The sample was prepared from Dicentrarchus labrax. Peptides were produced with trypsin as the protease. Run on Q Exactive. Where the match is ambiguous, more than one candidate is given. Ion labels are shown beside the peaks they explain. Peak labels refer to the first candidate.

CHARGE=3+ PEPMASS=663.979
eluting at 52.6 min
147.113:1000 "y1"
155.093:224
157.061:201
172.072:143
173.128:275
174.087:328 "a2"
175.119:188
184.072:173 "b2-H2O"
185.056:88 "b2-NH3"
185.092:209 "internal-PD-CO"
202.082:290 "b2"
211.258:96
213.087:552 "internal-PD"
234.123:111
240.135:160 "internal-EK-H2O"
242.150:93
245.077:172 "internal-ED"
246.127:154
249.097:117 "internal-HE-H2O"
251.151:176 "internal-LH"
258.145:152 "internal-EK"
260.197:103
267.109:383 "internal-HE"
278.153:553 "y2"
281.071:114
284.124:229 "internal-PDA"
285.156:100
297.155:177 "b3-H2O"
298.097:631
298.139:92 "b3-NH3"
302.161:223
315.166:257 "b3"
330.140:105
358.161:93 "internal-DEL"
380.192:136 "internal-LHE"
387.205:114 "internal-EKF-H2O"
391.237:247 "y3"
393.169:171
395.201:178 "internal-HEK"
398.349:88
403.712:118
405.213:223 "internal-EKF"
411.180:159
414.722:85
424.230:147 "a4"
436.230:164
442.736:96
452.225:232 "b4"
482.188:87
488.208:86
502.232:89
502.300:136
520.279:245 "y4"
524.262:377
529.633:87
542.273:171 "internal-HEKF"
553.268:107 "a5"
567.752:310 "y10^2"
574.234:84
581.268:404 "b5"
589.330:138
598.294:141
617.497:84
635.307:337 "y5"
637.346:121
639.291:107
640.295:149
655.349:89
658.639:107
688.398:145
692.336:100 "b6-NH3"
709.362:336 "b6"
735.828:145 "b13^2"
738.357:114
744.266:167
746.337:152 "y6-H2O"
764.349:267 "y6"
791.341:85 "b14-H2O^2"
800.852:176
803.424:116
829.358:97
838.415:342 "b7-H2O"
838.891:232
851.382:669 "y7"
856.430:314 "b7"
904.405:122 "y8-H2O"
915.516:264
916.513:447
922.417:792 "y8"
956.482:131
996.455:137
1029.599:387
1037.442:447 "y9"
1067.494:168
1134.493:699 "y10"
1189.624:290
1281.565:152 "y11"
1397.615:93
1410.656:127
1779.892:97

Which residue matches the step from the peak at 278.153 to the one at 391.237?
Gap: 113.084 | Match: leucine or isoleucine (L/I) | Residue mass: 113.084

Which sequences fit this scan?
NSLHEKFPDASEDELMK
ID confidence: 0.99

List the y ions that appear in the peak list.
y1, y2, y3, y4, y5, y6, y7, y8, y9, y10 and y11.

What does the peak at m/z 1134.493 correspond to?
m/z 1134.493 is due to y10, that is, the last 10 residues (PDASEDELMK), charge 1+.

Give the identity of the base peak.
m/z 147.113 is assigned as y1, that is, the last residue (K), charge 1+.

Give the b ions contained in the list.
b2, b3, b4, b5, b6, b7 and b13.